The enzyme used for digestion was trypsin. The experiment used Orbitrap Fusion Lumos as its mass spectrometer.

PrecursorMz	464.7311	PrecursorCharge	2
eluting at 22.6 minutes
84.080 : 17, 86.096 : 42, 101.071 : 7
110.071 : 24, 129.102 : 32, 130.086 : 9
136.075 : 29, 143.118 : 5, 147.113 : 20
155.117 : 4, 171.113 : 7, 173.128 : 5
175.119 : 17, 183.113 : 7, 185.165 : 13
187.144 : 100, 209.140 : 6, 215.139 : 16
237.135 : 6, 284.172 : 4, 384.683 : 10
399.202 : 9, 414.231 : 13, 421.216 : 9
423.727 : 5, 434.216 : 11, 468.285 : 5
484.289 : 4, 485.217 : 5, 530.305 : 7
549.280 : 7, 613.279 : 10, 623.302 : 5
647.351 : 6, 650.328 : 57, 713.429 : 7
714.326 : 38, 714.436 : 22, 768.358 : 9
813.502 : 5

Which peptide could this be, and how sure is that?
  TLTQM[+15.9949]YR, probability 99%

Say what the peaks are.
187.14 is a(2); 650.33 is y(5)-CH4SO; 86.10 is immonium L/I; 714.33 is y(5); 136.08 is immonium Y; 175.12 is y(1); 215.14 is b(2); 613.28 is y(4); 421.22 is y(3)-CH4SO; 549.28 is y(4)-CH4SO; 101.07 is immonium Q; 485.22 is y(3)

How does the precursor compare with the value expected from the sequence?
The calculated m/z comes out at 464.7315, for an error of -0.8 ppm.

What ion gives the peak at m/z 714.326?
Ion y(5) is the peak at m/z 714.326: the last 5 residues (TQMYR), charge 1+.

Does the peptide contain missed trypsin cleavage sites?
None present.